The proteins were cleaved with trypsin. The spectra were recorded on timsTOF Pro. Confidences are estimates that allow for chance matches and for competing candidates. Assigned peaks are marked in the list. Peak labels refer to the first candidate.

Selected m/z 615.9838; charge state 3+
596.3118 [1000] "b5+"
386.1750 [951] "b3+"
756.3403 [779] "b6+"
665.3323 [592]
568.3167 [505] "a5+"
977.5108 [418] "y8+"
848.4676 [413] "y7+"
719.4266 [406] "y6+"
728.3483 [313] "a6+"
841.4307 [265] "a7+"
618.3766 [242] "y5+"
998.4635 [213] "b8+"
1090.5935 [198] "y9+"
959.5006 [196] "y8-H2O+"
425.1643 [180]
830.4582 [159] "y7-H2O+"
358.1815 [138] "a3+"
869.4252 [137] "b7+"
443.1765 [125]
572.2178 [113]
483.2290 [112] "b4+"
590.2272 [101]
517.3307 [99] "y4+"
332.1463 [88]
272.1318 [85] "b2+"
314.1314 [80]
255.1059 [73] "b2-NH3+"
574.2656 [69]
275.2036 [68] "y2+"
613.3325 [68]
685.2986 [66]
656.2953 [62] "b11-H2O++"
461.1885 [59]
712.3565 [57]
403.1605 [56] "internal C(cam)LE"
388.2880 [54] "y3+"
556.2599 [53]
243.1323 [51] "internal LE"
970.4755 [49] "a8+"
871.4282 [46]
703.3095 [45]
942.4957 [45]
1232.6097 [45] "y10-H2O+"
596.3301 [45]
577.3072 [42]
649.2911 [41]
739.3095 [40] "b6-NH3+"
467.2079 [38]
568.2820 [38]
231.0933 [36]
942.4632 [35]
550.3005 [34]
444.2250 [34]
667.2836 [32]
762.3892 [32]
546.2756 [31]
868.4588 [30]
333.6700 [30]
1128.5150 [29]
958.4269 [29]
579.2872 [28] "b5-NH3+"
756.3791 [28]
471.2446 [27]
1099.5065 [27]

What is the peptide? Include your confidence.
DRNPLC(cam)LEETTEIKK 0.99

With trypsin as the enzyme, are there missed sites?
Total missed: 2 (after R2 and K14).

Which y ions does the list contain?
y2, y3, y4, y5, y6, y7, y8 and y9.